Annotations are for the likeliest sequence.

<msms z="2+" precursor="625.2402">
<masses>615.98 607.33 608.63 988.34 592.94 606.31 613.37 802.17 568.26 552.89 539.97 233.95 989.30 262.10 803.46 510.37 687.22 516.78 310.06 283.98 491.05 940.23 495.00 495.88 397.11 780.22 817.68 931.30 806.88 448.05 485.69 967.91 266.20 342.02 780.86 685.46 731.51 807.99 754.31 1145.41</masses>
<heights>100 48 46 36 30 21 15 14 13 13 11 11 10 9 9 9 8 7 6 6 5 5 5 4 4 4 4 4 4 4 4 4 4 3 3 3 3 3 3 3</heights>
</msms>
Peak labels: 310.06 (y2 +ER[+6.0201]); 687.22 (y5 +M[+15.9949]DD); 802.17 (y6 +D); 931.30 (y7 +E); 988.34 (y8 +G); 568.26 (y9++ +F); 262.10 (b2 +NF); 448.05 (b4 +GE); 940.23 (b8); 485.69 (y8-H2O++); 233.95 (a2); 615.98 (prec-H2O++); 989.30 (y8 isotope)
Peptide matches:
1) NFGEDM[+15.9949]DDER[+6.0201] (near certain)
Mods: oxidation on M6 and a heavy SILAC label on R10 | Calculated monoisotopic mass: 1248.4660 Da | Error: -0.1 ppm | Matched intensity: 45% | Cleavages seen: 6 of 9 | Precursor neutral mass: 1248.466 Da | Order not shown by the fragments: M6-D8, E9-R10

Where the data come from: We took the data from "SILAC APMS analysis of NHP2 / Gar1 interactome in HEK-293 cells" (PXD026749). Source species: Homo sapiens. Affinity purification coupled to triple SILAC quantification was used to map the interactomes of the box H/ACA RNP core proteins NHP2 and GAR1 in human cells, to identify assembly intermediates and associated factors. GFP-tagged baits were induced for 3 h in stable cell lines, and GFP-Trap immunoprecipitates from differently labelled control and bait cells were pooled and analysed together. Sample conditions: strain: HEK293 Flp-In T-REx; material: GFP-Trap immunoprecipitate from whole-cell extract; treatment: doxycycline induction of GFP-tagged bait; time: 3 h induction; extract: SDS-PAGE gel slices, in-gel trypsin digest; mixed silac conditions: parental control cells (light), GFP-NHP2 (medium), GFP-GAR1 (heavy). Proteins were subjected to digestion with trypsin. The instrument was LTQ Orbitrap Elite. Fragment m/z values are accurate only to about 0.5.